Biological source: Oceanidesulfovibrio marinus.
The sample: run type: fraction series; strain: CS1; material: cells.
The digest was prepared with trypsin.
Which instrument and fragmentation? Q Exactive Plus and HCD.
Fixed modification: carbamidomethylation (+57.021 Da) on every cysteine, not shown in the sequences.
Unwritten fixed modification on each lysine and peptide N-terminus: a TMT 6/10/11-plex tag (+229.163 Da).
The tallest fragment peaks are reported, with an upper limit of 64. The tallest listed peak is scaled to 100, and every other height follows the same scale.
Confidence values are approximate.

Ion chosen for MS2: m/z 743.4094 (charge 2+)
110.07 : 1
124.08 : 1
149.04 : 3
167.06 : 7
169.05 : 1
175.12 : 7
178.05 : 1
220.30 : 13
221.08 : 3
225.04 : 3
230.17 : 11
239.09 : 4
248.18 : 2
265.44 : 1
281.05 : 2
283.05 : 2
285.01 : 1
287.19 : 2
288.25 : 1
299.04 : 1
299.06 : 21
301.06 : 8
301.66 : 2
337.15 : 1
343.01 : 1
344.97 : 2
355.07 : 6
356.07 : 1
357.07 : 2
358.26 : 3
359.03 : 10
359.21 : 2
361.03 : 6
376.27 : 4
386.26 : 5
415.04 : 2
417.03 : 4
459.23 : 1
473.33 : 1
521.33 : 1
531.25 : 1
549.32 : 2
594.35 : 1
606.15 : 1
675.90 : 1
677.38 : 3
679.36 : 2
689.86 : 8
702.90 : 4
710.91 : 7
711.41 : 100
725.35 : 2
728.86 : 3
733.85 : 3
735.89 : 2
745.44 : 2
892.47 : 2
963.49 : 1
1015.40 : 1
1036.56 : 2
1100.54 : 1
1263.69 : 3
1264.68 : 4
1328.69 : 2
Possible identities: {"GVYQSQAM[Oxidation]K": 0.80, "anything else": 0.20}
Annotated peaks: [(376.27, "y1+"), (594.35, "y3+"), (1100.54, "y7+"), (287.19, "b1+"), (386.26, "b2+"), (549.32, "b3+"), (677.38, "b4+"), (892.47, "b6+"), (963.49, "b7+"), (745.44, "y5-CH4SO+"), (1036.56, "y7-CH4SO+"), (358.26, "a2+"), (521.33, "a3+"), (711.41, "parent-CH4SO++"), (230.17, "whole tag")]